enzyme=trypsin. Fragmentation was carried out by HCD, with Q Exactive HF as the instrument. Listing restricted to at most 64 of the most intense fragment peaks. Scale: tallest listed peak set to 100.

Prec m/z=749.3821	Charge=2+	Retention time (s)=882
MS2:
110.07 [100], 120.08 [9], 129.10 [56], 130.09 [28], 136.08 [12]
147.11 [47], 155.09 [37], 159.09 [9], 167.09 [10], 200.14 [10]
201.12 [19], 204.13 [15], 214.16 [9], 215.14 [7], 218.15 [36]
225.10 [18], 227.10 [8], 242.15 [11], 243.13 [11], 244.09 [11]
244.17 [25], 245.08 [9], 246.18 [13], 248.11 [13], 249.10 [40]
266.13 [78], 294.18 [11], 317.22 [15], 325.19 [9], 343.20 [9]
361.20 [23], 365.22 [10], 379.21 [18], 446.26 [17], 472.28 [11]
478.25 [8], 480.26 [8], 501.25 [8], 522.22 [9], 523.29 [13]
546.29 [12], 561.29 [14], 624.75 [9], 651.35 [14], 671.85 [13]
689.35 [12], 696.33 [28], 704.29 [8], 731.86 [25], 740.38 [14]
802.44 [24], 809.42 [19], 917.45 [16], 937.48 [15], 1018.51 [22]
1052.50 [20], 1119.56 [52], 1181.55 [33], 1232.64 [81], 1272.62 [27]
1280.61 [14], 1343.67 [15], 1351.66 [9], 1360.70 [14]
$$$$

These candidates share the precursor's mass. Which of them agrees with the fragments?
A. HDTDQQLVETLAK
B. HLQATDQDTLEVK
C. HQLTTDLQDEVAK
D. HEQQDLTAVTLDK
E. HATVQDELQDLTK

Answer: C

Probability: 99%
Labelled peaks: 110.07 (Imm-H); 129.10 (y1-H2O); 130.09 (y1-NH3); 147.11 (y1); 200.14 (y2-H2O); 201.12 (y2-NH3); 214.16 (internal QL-CO); 215.14 (internal LT); 218.15 (y2); 242.15 (internal QL); 244.09 (internal QD); 245.08 (internal DE); 248.11 (b2-H2O); 249.10 (b2-NH3); 266.13 (b2); 317.22 (y3); 325.19 (internal QLT-H2O); 343.20 (internal QLT); 361.20 (b3-H2O); 379.21 (b3); 446.26 (y4); 480.26 (b4); 501.25 (y9-NH3^2+); 561.29 (y5); 671.85 (y12-H2O^2+); 689.35 (y6); 696.33 (b6); 740.38 (precursor-H2O^2+); 802.44 (y7); 809.42 (b7); 917.45 (y8); 937.48 (b8); 1018.51 (y9); 1052.50 (b9); 1119.56 (y10); 1181.55 (b10); 1232.64 (y11); 1280.61 (b11); 1343.67 (y12-NH3); 1351.66 (b12); 1360.70 (y12)